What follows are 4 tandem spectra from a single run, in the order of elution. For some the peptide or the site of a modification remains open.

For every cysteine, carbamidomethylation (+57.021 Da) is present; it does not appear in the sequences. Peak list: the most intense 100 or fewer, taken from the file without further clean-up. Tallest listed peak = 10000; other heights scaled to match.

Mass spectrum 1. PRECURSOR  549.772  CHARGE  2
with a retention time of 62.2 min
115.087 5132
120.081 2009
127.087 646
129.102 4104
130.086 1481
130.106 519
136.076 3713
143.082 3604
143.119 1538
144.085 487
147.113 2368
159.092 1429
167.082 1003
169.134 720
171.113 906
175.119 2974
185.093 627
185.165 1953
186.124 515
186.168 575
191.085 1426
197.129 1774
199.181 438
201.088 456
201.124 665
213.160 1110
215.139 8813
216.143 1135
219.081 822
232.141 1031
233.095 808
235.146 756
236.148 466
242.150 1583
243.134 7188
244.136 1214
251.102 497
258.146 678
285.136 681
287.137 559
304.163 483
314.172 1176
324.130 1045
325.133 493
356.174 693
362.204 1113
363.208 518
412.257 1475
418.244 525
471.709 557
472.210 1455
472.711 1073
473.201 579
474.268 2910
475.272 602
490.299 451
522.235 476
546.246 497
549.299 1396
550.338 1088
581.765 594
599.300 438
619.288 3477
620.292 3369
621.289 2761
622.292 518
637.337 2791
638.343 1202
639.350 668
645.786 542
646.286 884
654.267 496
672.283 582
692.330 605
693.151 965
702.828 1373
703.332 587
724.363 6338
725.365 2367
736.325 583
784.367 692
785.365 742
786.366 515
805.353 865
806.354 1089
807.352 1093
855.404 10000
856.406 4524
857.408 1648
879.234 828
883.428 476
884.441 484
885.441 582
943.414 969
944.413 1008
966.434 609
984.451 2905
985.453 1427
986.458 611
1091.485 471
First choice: LEMSYGIER selected as M+1 [0.99]
Calculated monoisotopic mass: 1096.5223 Da
Explained intensity: 43%
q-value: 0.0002
Source protein: Yellow-d (692999, A0A8R2C5V1)
Protein positions: 28-36
Observed mass: 1097.529 Da (M+1 peak)
Interpreted peaks: 175.12 (y1 +R) | 304.16 (y2 +E) | 474.27 (y4 +GI) | 637.34 (y5 +Y) | 724.36 (y6 +S) | 855.40 (y7 +M) | 984.45 (y8 +E) | 243.13 (b2 +LE) | 287.14 (y2-NH3) | 966.43 (y8-H2O) | 215.14 (a2) | 136.08 (imm(Y)) | 216.14 (a2 M+1) | 244.14 (b2 M+1) | 475.27 (y4 M+1) | 638.34 (y5 M+1) | 639.35 (y5 M+2) | 725.37 (y6 M+1) | 856.41 (y7 M+1) | 857.41 (y7 M+2) | 985.45 (y8 M+1) | 986.46 (y8 M+2)

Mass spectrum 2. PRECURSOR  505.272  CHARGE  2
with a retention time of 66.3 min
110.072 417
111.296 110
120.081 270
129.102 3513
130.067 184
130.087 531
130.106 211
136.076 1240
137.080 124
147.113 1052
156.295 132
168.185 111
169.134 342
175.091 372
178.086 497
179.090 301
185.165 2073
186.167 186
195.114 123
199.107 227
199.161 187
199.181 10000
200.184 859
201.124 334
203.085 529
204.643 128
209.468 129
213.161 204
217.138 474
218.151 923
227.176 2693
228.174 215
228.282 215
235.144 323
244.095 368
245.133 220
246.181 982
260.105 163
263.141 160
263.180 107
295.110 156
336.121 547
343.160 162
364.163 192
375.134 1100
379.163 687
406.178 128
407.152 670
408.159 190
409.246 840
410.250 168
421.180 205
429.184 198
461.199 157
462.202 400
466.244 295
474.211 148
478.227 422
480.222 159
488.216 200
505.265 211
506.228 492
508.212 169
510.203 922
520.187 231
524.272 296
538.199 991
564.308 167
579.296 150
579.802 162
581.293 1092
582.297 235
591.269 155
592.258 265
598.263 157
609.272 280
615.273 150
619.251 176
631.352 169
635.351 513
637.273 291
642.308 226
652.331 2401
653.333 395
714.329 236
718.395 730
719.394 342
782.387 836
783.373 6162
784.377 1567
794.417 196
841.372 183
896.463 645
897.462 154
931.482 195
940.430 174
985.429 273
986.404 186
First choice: LIMAGN(deam)YVK [0.99]
Calculated monoisotopic mass: 1008.5314 Da
Explained intensity: 65%
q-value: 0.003
Observed mass: 1008.529 Da
Interpreted peaks: 147.11 (y1 +K) | 246.18 (y2 +V) | 409.25 (y3 +Y) | 524.27 (y4 +N(deam)) | 581.29 (y5 +G) | 652.33 (y6 +A) | 783.37 (y7 +M) | 896.46 (y8 +I) | 227.18 (b2 +LI) | 129.10 (y1-H2O) | 130.09 (y1-NH3) | 199.18 (a2) | 175.09 (internal MA-CO) | 203.09 (internal MA) | 217.14 (internal IM-CO) | 235.14 (internal YV-CO) | 244.10 (internal AGN(deam)) | 245.13 (internal IM) | 260.11 (internal MAG) | 263.14 (internal YV) | 336.12 (internal GN(deam)Y) | 375.13 (internal MAGN(deam)) | 136.08 (imm(Y)) | 130.11 (y1-H2O M+1) | 137.08 (imm(Y) M+1) | 200.18 (a2 M+1) | 410.25 (y3 M+1) | 582.30 (y5 M+1) | 653.33 (y6 M+1) | 784.38 (y7 M+1) | 897.46 (y8 M+1)

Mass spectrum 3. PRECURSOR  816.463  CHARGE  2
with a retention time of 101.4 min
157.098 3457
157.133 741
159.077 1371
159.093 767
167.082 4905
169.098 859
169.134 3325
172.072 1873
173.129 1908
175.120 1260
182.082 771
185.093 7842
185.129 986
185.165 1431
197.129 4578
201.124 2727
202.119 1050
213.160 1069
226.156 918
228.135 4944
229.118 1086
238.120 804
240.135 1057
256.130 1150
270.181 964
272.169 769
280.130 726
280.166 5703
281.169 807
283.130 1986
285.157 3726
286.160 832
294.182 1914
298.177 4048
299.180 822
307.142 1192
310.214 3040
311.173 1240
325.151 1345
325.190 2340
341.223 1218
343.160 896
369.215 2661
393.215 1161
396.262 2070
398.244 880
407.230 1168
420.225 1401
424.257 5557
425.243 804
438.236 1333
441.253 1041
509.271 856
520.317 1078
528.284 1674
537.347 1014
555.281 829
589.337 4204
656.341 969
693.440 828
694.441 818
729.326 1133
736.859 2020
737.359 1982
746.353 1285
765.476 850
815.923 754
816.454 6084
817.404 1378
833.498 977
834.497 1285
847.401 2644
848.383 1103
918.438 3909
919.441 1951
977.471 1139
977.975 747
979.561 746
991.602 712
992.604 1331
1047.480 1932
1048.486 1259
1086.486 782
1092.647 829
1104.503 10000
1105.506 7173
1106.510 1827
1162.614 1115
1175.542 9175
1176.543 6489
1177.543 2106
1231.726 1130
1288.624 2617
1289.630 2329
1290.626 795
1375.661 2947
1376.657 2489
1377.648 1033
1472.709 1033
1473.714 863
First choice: unidentified
Observed mass: 1630.911 Da

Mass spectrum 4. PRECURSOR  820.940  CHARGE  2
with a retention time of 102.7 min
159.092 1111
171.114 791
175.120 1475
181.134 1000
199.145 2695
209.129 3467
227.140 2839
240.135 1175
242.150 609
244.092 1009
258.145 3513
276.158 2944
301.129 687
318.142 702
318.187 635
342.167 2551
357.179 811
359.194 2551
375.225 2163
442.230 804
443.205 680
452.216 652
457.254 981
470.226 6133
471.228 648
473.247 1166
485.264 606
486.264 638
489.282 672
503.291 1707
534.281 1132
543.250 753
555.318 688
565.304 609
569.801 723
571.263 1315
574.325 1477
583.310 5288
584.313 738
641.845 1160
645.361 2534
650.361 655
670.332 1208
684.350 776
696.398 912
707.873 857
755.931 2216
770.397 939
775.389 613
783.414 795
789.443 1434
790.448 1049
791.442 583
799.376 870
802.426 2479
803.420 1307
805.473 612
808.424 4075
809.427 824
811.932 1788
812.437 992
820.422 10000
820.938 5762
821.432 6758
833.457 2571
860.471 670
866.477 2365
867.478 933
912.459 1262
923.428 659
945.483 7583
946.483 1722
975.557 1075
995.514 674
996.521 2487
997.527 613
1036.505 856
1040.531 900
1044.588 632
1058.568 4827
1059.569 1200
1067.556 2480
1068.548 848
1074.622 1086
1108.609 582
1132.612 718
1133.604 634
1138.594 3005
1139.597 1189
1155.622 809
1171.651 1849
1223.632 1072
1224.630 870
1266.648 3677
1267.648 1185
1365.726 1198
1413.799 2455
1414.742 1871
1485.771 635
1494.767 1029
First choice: (ac)-LADQLLHYAAQVEK [0.60] / anything else [0.40]
Observed mass: 1639.865 Da
Interpreted peaks: 276.16 (y2 +EK) | 375.23 (y3 +V) | 503.29 (y4 +Q) | 574.33 (y5 +A) | 645.36 (y6 +A) | 808.42 (y7 +Y) | 945.48 (y8 +H) | 473.25 (y8 2+) | 1058.57 (y9 +L) | 1171.65 (y10 +L) | 650.36 (y11 2+ +Q) | 1414.74 (y12 +D) | 707.87 (y12 2+) | 1485.77 (y13 +A) | 227.14 (b2 +(ac)-LA) | 342.17 (b3 +D) | 470.23 (b4 +Q) | 583.31 (b5 +L) | 696.40 (b6 +L) | 833.46 (b7 +H) | 996.52 (b8 +Y) | 1067.56 (b9 +A) | 534.28 (b9 2+) | 1138.59 (b10 +A) | 569.80 (b10 2+) | 1266.65 (b11 +Q) | 1365.73 (b12 +V) | 1494.77 (b13 +E) | 258.15 (y2-H2O) | 486.26 (y4-NH3) | 641.85 (y11-NH3 2+) | 209.13 (b2-H2O) | 452.22 (b4-H2O) | 565.30 (b5-H2O) | 199.15 (a2) | 442.23 (a4) | 555.32 (a5) | 811.93 (prec-H2O 2+) | 820.94 (prec 2+) | 242.15 (internal QL) | 244.09 (internal DQ) | 301.13 (internal HY) | 357.18 (internal DQL) | 443.21 (internal HYAA) | 471.23 (b4 M+1) | 584.31 (b5 M+1) | 809.43 (y7 M+1) | 812.44 (prec-H2O 2+ M+1) | 946.48 (y8 M+1) | 997.53 (b8 M+1) | 1059.57 (y9 M+1) | 1139.60 (b10 M+1) | 1267.65 (b11 M+1)

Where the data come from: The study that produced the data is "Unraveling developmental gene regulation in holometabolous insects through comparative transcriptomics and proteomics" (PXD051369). Species: Bombyx mori. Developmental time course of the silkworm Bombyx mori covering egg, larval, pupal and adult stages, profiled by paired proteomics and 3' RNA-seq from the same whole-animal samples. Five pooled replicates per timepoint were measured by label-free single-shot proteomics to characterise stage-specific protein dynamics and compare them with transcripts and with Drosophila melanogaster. The sample: material: whole animal; time: pupa, day 3 post-pupation; stage: pupa. Digestion enzyme: trypsin. The peptide ions were fragmented by HCD; the mass spectrometer was Orbitrap Exploris 480.